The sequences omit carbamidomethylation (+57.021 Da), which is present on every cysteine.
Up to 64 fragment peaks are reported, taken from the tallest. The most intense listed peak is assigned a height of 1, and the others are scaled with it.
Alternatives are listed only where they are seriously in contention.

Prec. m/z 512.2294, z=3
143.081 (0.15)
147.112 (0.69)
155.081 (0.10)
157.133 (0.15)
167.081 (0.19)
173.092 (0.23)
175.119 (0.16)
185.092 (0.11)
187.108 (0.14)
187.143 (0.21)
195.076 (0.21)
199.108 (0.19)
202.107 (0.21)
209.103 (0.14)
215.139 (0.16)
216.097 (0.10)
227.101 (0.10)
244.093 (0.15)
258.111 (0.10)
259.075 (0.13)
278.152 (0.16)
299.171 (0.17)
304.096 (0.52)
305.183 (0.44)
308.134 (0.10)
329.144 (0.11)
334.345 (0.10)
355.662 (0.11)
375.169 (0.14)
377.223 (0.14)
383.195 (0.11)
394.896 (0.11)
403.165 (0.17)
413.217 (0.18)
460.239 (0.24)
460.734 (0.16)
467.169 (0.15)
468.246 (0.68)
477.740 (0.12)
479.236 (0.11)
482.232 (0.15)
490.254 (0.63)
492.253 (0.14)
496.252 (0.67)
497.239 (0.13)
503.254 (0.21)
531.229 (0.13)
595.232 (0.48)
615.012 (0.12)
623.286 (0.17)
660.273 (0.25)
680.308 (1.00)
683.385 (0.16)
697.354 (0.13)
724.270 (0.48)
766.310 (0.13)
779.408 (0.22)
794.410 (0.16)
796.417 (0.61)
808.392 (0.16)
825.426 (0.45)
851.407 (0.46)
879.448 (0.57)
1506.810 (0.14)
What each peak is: {"y1": 147.112, "y2": 278.152, "y3": 377.223, "y5": 623.286, "y6": 680.308, "b2-H2O": 259.075, "b4-H2O": 467.169, "b5-H2O": 595.232, "b6-H2O": 724.270, "int GMD": 304.096, "int GMDV": 403.165}
Potential peptides:
1) EM[Oxidation]AHQELGMDVMK - 99%
Modifications: oxidation on M2
Monoisotopic mass: 1533.6626 Da
Precursor mass error: +2.5 ppm
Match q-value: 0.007
Protein: Translation initiation factor IF-3 (infC, Q6MMK9)
Residues: 102-114
Species: Bdellovibrio bacteriovorus
Observed mass: 1533.666 Da
Order taken from the database: E1-L7, M9-D10

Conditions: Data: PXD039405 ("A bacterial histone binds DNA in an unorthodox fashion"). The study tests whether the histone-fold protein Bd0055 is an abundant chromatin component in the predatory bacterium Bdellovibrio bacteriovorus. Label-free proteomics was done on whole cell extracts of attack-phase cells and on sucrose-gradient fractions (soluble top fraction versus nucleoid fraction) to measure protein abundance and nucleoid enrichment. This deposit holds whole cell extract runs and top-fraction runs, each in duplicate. Sample conditions: organism: Bdellovibrio bacteriovorus; material: cells; extract: whole cell extract; method: Q Exactive, HCD, 120 min gradient. Cleaved with trypsin. Fragmentation = HCD.